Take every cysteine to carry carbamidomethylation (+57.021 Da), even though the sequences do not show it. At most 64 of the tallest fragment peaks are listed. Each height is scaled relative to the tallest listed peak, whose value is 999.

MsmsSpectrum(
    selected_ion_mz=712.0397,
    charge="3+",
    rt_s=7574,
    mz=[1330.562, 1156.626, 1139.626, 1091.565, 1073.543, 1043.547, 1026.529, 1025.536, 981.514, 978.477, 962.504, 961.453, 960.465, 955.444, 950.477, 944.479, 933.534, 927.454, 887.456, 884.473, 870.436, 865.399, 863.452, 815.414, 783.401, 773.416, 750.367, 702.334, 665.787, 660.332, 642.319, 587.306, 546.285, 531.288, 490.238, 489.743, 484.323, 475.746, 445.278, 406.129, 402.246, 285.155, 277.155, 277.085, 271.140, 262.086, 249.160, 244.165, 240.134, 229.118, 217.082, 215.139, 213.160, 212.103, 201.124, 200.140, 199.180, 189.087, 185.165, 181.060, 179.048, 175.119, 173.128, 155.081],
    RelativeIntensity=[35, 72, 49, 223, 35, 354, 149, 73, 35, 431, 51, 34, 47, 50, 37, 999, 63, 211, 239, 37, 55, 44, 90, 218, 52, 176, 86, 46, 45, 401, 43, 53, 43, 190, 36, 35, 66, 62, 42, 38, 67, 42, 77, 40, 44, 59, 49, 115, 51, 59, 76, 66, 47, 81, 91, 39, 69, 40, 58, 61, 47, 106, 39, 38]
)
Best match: VEKESELYLVGNLEENLR
Probability correct: 0.99
Calculated mass: 2133.0954 Da | From protein: Phosphoribosylformylglycinamidine synthase subunit PurL (purL, O67691) | Neutral mass: 2133.097 Da | Order not fixed by the main ion series: V1-E2, K3-E6, N16-L17
Fragment matches: 175.12 (y1) | 185.17 (int. LV-CO) | 189.09 (int. ES-CO) | 201.12 (a2) | 213.16 (int. LV) | 217.08 (int. ES) | 229.12 (b2) | 249.16 (int. LY-CO) | 271.14 (int. VGN) | 277.16 (int. LY) | 285.16 (int. GNL) | 402.25 (y3) | 489.74 (b8++) | 531.29 (y4) | 546.29 (b9++) | 587.31 (b10-NH3++) | 642.32 (y5-H2O) | 660.33 (y5) | 702.33 (b6) | 773.42 (y6) | 815.41 (b7) | 870.44 (y7-NH3) | 887.46 (y7) | 927.45 (y8-NH3) | 944.48 (y8) | 950.48 (a8) | 960.47 (b8-H2O) | 961.45 (b8-NH3) | 978.48 (b8) | 1025.54 (y9-H2O) | 1026.53 (y9-NH3) | 1043.55 (y9) | 1073.54 (b9-H2O) | 1091.57 (b9) | 1156.63 (y10)

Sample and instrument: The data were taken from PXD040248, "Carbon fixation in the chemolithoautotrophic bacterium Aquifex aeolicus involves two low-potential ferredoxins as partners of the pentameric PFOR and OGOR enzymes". The origin of the sample is Aquifex aeolicus. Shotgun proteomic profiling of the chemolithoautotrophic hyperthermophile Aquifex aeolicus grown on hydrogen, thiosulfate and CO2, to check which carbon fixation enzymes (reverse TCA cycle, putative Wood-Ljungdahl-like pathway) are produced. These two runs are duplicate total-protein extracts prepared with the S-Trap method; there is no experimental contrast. Enzyme: trypsin. Instrument: Q Exactive; fragmentation: HCD.